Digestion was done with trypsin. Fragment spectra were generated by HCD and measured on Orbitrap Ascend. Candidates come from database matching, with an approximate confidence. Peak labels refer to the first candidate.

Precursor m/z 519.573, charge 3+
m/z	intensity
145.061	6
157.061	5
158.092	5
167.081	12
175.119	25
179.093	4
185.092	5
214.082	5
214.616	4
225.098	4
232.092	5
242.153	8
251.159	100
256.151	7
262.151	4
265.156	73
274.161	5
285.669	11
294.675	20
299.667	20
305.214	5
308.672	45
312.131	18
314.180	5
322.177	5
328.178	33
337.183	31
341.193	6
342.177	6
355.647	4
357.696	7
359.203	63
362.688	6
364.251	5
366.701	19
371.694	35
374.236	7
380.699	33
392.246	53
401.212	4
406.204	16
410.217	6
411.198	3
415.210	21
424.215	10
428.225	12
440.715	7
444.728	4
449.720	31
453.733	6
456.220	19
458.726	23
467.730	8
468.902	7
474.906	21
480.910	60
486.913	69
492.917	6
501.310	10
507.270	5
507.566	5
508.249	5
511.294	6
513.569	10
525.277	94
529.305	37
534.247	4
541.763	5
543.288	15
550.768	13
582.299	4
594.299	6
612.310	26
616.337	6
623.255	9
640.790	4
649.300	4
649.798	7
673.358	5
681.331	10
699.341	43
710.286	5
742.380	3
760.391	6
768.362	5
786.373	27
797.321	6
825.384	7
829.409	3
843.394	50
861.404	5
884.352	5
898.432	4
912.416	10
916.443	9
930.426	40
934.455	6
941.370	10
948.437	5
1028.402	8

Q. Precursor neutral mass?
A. Taking the proton mass 1.00728 off the m/z and then multiplying by 3 gives 1555.697 Da.

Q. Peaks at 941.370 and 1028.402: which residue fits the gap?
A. Difference 87.032, in line with serine (S) (residue mass 87.032).

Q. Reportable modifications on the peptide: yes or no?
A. Reportable modification: yes; a TMTpro tag on the N-terminus and phosphorylation on S9.

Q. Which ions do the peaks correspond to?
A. 175.119 (y1), 262.151 (y2), 359.203 (y3), 623.255 (y5), 312.131 (y5(2+)), 710.286 (y6), 355.647 (y6(2+)), 797.321 (y7), 884.352 (y8), 941.370 (y9), 1028.402 (y10), 392.246 (b1), 529.305 (b2), 265.156 (b2(2+)), 616.337 (b3), 308.672 (b3(2+)), 673.358 (b4), 337.183 (b4(2+)), 760.391 (b5), 380.699 (b5(2+)), 424.215 (b6(2+)), 934.455 (b7), 467.730 (b7(2+)), 158.092 (y1-NH3), 341.193 (y3-H2O), 342.177 (y3-NH3), 428.225 (y4-H3PO4), 214.616 (y4-H3PO4(2+)), 525.277 (y5-H3PO4), 612.310 (y6-H3PO4), 699.341 (y7-H3PO4), 786.373 (y8-H3PO4), 843.394 (y9-H3PO4), 930.426 (y10-H3PO4), 534.247 (y11-H3PO4(2+)), 511.294 (b2-H2O), 256.151 (b2-H2O(2+)), 299.667 (b3-H2O(2+)), 328.178 (b4-H2O(2+)), 742.380 (b5-H2O), 371.694 (b5-H2O(2+)), 829.409 (b6-H2O), 415.210 (b6-H2O(2+)), 916.443 (b7-H2O), 458.726 (b7-H2O(2+)), 550.768 (b9-H3PO4(2+)), 364.251 (a1), 501.310 (a2), 486.913 (precursor-H3PO4(3+)), 513.569 (precursor-H2O(3+)), 145.061 (int SG), 167.081 (int SP-H2O), 185.092 (int SP), 214.082 (int SGS-H2O), 225.098 (int HS), 232.092 (int SGS), 305.214 (intact tag)

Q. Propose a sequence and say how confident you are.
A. {"(+304.21)-SHSGSSSPS(+79.97)PSR": "99%"}

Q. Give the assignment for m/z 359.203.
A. The ion y3 accounts for m/z 359.203: the last 3 residues (PSR), charge 1+.

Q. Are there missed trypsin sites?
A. Zero.

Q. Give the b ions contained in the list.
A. b1, b2, b3, b4, b5, b6 and b7.